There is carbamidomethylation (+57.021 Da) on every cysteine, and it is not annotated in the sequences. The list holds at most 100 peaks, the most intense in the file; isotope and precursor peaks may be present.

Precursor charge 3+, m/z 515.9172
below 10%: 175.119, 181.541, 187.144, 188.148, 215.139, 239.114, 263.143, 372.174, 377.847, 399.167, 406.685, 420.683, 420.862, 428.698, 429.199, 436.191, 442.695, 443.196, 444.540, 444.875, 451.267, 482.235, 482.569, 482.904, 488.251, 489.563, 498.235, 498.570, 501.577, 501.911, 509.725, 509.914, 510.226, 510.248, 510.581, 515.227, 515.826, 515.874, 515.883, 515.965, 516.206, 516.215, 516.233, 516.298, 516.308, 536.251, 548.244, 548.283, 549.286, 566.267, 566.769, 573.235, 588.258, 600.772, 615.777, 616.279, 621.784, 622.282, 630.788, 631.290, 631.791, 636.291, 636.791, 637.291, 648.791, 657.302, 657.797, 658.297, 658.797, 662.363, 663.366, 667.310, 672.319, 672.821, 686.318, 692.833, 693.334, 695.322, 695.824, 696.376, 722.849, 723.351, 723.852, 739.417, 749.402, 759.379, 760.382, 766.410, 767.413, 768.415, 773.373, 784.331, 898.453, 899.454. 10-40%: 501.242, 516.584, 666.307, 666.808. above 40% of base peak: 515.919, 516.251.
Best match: unidentified

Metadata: Sample from Homo sapiens. Recorded for this sample: treatment: in situ SDA crosslinking with UV; fraction: SEC fraction 9. Protease for the digest: trypsin. What were the spectra measured on? Orbitrap Eclipse.